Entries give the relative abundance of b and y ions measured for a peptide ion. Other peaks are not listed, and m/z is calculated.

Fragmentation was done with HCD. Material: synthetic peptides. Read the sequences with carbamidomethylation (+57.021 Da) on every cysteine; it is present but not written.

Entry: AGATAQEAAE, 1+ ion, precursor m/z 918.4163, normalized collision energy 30
  129.07	42 <b2>
  200.10	79 <b3>
  219.10	32 <y2>
  301.15	87 <b4>
  372.19	100 <b5>
  500.25	27 <b6>
  629.29	39 <b7>
  700.33	65 <b8>

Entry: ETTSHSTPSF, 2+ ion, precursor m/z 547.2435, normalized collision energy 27
  166.09	100 <y1>
  231.10	8 <b2>
  253.12	21 <y2>
  350.17	98 <y3>
  372.66	1 <b7++>
  421.19	3 <b8++>
  451.22	3 <y4>
  464.70	6 <b9++>
  556.24	7 <b5>
  643.27	7 <b6>
  744.32	55 <b7>
  762.34	4 <y7>
  863.39	21 <y8>
  928.40	37 <b9>
  964.44	2 <y9>

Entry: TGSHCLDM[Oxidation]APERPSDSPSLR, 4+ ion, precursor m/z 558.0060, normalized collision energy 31
  159.08	2 <b2>
  175.12	3 <y1>
  236.65	4 <y4++>
  375.24	3 <y3>
  383.17	1 <b4>
  386.16	11 <b7++>
  414.21	13 <y11+++>
  459.68	9 <b8++>
  472.29	7 <y4>
  495.19	1 <b9++>
  507.77	3 <y9++>
  543.20	2 <b5>
  559.32	11 <y5>
  572.29	4 <y10++>
  620.82	100 <y11++>
  656.34	20 <y12++>
  661.97	1 <y17+++>
  690.98	2 <y18+++>
  709.99	3 <y19+++>
  729.85	6 <y13++>
  771.31	10 <b7>
  787.37	3 <y14++>
  835.85	2 <b15++>
  858.43	3 <y8>
  918.34	3 <b8>
  923.92	1 <y16++>
  989.38	2 <b9>

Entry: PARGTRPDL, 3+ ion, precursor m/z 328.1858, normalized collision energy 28
  132.10	3 <y1>
  169.10	1 <b2>
  320.19	4 <b6++>
  344.18	3 <y3>
  407.73	3 <y7++>
  426.23	17 <b8++>
  443.25	100 <y8++>
  500.28	3 <y4>
  658.35	6 <y6>

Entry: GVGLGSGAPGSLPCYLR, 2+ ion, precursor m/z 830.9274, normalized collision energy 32
  157.10	4 <b2>
  175.12	5 <y1>
  214.12	16 <b3>
  288.20	2 <y2>
  327.20	3 <b4>
  451.27	2 <y3>
  531.77	10 <y9++>
  599.31	4 <b8>
  611.30	1 <y4>
  708.35	25 <y5>
  821.43	5 <y6>
  908.47	3 <y7>
  965.49	5 <y8>
  1062.54	100 <y9>
  1133.58	7 <y10>
  1190.60	15 <y11>
  1277.63	9 <y12>
  1334.65	20 <y13>
  1504.76	1 <y15>

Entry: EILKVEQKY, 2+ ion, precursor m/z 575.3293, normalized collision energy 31
  182.08	43 <y1>
  243.13	100 <b2>
  310.18	65 <y2>
  356.22	15 <b3>
  397.72	20 <y6++>
  438.23	22 <y3>
  454.27	50 <y7++>
  484.31	8 <b4>
  484.79	27 <b8++>
  510.81	15 <y8++>
  567.28	23 <y4>
  583.38	23 <b5>
  666.35	46 <y5>
  712.42	24 <b6>
  794.44	51 <y6>
  840.48	20 <b7>
  907.52	62 <y7>
  968.58	6 <b8>

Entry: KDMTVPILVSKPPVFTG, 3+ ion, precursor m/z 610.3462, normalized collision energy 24
  177.09	81 <y2>
  244.13	2 <b2>
  324.16	15 <y3>
  336.67	39 <b6++>
  375.17	1 <b3>
  393.21	11 <b7++>
  449.76	43 <b8++>
  466.27	13 <y9++>
  476.22	3 <b4>
  499.29	17 <b9++>
  520.28	3 <y5>
  522.81	6 <y10++>
  542.81	6 <b10++>
  575.29	87 <b5>
  606.85	4 <b11++>
  617.33	56 <y6>
  627.88	8 <y12++>
  655.38	4 <b12++>
  672.34	13 <b6>
  703.91	2 <b13++>
  745.42	16 <y7>
  753.44	72 <b14++>
  785.42	100 <b7>
  826.98	82 <b15++>
  832.46	70 <y8>
  898.51	66 <b8>
  931.52	46 <y9>
  997.58	20 <b9>
  1044.61	18 <y10>
  1084.61	9 <b10>

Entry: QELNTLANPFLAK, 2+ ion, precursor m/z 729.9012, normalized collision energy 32
  147.11	21 <y1>
  218.15	44 <y2>
  258.11	69 <b2>
  331.23	27 <y3>
  371.19	33 <b3>
  478.30	6 <y4>
  485.24	5 <b4>
  575.36	100 <y5>
  586.28	3 <b5>
  689.40	45 <y6>
  699.37	2 <b6>
  760.44	94 <y7>
  770.40	3 <b7>
  873.52	51 <y8>
  884.45	3 <b8>
  974.57	45 <y9>
  1088.61	48 <y10>
  1201.69	34 <y11>
  1312.69	2 <b12>
  1330.74	3 <y12>

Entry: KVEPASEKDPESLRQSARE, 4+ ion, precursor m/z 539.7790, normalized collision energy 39
  148.06	2 <y1>
  228.17	1 <b2>
  357.21	4 <b3>
  391.54	4 <y10+++>
  462.23	2 <y4>
  472.58	1 <y12+++>
  473.76	11 <y8++>
  492.75	1 <b9++>
  525.30	2 <b5>
  538.28	5 <y9++>
  544.60	2 <y14+++>
  568.28	3 <y15+++>
  586.80	100 <y10++>
  590.29	3 <y5>
  594.64	3 <b16+++>
  600.63	9 <y16+++>
  612.34	1 <b6>
  644.32	11 <y11++>
  708.37	6 <y12++>
  772.89	2 <y13++>
  816.40	6 <y14++>
  851.92	3 <y15++>
  900.45	3 <y16++>